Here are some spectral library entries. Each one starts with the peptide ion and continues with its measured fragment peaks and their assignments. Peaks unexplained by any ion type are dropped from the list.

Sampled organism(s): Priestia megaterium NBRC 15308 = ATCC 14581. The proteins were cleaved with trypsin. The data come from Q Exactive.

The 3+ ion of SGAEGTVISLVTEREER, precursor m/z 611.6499
145.061 80 b2
175.119 58 y1
198.087 13 b3-H2O
216.098 35 b3
304.161 70 y2
800.417 25 y14-H2O 2+
802.369 14 y6-NH3
809.428 20 y14 2+
1101.562 13 y9-NH3
1118.578 30 y9
1231.662 46 y10
1330.741 32 y11
1431.782 20 y12
1470.796 18 y13-H2O
1488.806 100 y13
Posterior probability: 0.99

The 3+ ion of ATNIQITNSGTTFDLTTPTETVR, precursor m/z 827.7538
175.119 17 y1
198.087 2 internal TN-H2O
200.139 12 internal NI-CO
201.122 3 internal TV
216.097 6 internal TN
228.134 4 internal NI
242.149 7 internal IQ
263.102 3 internal FD
269.123 16 b3-H2O
274.186 5 y2
287.133 17 b3
310.138 4 internal PTE-H2O
328.151 2 internal PTE
329.183 4 internal TNI
351.691 8 y6 2+
372.224 9 a4
375.233 15 y3
400.218 5 b4
510.268 3 b5-H2O
511.254 4 b5-NH3
528.274 7 b5
605.327 8 y5
624.333 13 b6-NH3
641.359 5 b6
684.365 5 y6-H2O
702.378 100 y6
803.427 33 y7
904.473 56 y8
1017.550 12 y9
1132.579 13 y10
Posterior probability: 0.99

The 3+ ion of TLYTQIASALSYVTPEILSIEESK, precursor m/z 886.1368
187.144 91 a2
199.107 42 internal TP
201.124 32 internal LS
212.103 15 internal TQ-H2O
215.138 40 b2
223.108 13 internal SY-CO
227.102 86 internal PE
230.114 15 internal TQ
234.144 33 y2
237.122 7 internal YT-CO
251.102 11 internal SY
259.093 7 internal EE
265.118 8 internal YT
325.189 5 internal TQI-H2O
328.150 9 internal TPE
340.186 58 internal PEI
343.197 7 internal TQI
345.176 36 y3-H2O
363.186 7 y3
364.188 15 internal LSY
375.163 11 internal YTQ-H2O
378.202 6 b3
393.176 12 internal YTQ
451.221 15 internal SYVT
453.273 13 internal PEIL
474.223 9 y4-H2O
492.228 40 y4
506.262 8 internal LYTQ
572.810 15 y10 2+
589.298 10 b5-H2O
605.315 28 y5
607.314 7 b5
623.341 8 y11 2+
692.343 73 y6
702.381 10 b6-H2O
773.419 14 b7-H2O
805.432 55 y7
860.445 15 b8-H2O
918.511 40 y8
931.488 27 b9-H2O
949.481 10 b9
1029.535 7 y9-H2O
1047.557 16 y9
1144.609 100 y10
1245.658 41 y11
1344.735 12 y12
Posterior probability: 0.99

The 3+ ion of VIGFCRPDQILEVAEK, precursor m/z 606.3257
129.102 25 y1-H2O
130.086 18 y1-NH3
143.118 2 internal IG-CO
147.113 24 y1
171.112 6 internal IG
185.165 100 a2
201.087 4 internal AE
213.159 13 b2
215.139 2 internal LE-CO
243.133 8 internal LE
258.145 22 y2-H2O
270.181 2 b3
276.155 9 y2
282.144 2 internal EVA-H2O
300.155 2 internal EVA
341.146 2 internal PDQ
342.200 2 internal LEV
347.192 19 y3
446.260 13 y4
454.231 1 internal PDQI
464.207 6 internal GFCR
472.195 1 internal CRPD
575.307 4 y5
688.389 3 y6
700.861 1 y12 2+
801.471 1 y7
912.503 2 y8-NH3
1141.607 2 y10
1604.811 27 y14
Posterior probability: 0.99

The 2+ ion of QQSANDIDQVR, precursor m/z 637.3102
101.071 19 a1
112.087 6 immonium R-NH3
131.082 16 internal SA-CO
157.108 4 y1-H2O
158.092 12 y1-NH3
159.076 13 internal SA
175.119 68 y1
201.124 21 internal DI-CO
229.118 10 internal DI
230.077 6 internal ND
239.113 49 b2-H2O
240.097 48 b2-NH3
244.092 9 internal DQ
257.161 7 y2-NH3
273.118 4 internal SAN
274.187 11 y2
326.143 14 b3-H2O
327.129 29 b3-NH3
343.159 6 internal NDI
344.145 12 internal DID
384.234 15 y3-H2O
385.219 10 y3-NH3
388.146 5 internal SAND
398.165 5 b4-NH3
402.245 100 y3
517.271 48 y4
626.251 17 b6-H2O
627.242 9 b6-NH3
628.310 15 precursor-H2O 2+
630.355 65 y5
745.385 26 y6
842.397 7 y7-NH3
854.364 6 b8-H2O
859.422 22 y7
930.460 9 y8
1017.491 27 y9
Posterior probability: 0.99

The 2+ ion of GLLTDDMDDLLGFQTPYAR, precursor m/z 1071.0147
171.113 5 b2
175.119 19 y1
197.129 4 internal LT-H2O
215.139 12 internal LT
231.062 5 internal DD
233.128 5 internal PY-CO
247.074 7 internal DM
261.123 8 internal PY
330.163 3 internal LTD
332.109 6 internal TDD
332.162 8 internal PYA
367.235 3 b4-H2O
392.189 3 y3-NH3
445.194 3 internal LTDD
446.239 3 internal LGFQ
489.245 22 y4-NH3
506.271 70 y4
597.283 5 b6-H2O
607.322 25 y5
717.363 3 y6-H2O
718.359 6 y6-NH3
735.380 27 y6
882.443 8 y7
922.453 5 y8-NH3
939.471 100 y8
1052.549 32 y9
1165.632 25 y10
1280.662 18 y11
Posterior probability: 0.99